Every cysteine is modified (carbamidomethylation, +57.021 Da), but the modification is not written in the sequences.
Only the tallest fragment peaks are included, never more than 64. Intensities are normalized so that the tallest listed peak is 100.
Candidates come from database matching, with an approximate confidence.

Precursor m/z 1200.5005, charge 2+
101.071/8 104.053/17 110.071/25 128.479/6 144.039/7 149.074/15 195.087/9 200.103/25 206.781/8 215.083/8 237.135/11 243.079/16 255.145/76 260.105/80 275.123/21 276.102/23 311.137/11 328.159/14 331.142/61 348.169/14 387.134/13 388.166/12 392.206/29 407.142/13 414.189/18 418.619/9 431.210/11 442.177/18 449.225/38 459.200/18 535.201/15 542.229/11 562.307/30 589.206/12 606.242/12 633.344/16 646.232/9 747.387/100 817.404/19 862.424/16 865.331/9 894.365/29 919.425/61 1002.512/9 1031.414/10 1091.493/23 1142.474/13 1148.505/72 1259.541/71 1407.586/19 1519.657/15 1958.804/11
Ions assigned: 255.15 y_2 +HV | 392.21 y_3 +H | 449.23 y_4 +G | 562.31 y_5 +L | 633.34 y_6 +A | 747.39 y_8 +GG | 862.42 y_9 +D | 919.43 y_10 +G | 1091.49 y_12 +GD | 1148.51 y_13 +G | 1407.59 y_15 +MQ | 260.11 b_2 +MQ | 331.14 b_3 +A | 459.20 b_4 +Q | 606.24 b_5 +M[Oxidation] | 865.33 b_7 +QM | 237.14 y_2-H2O | 1259.54 y_14-NH3 | 243.08 b_2-NH3 | 442.18 b_4-NH3 | 589.21 b_5-NH3 | 195.09 internal GH | 200.10 internal QA | 275.12 internal HH | 276.10 internal QM[Oxidation] | 328.16 internal QAQ | 388.17 internal QMQ | 407.14 internal M[Oxidation]QM | 535.20 internal QM[Oxidation]QM | 101.07 imm(Q) | 104.05 imm(M) | 110.07 imm(H)
Possible sequences:
1. MQAQM[Oxidation]QMQMQGGDGDGGALGHHV (confidence 75%)
2. MQAQMQM[Oxidation]QMQGGDGDGGALGHHV (confidence 20%)

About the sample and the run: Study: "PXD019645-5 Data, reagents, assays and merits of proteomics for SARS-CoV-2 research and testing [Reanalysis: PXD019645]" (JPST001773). The proteins were cleaved with trypsin. These spectra were measured on Orbitrap Fusion Lumos.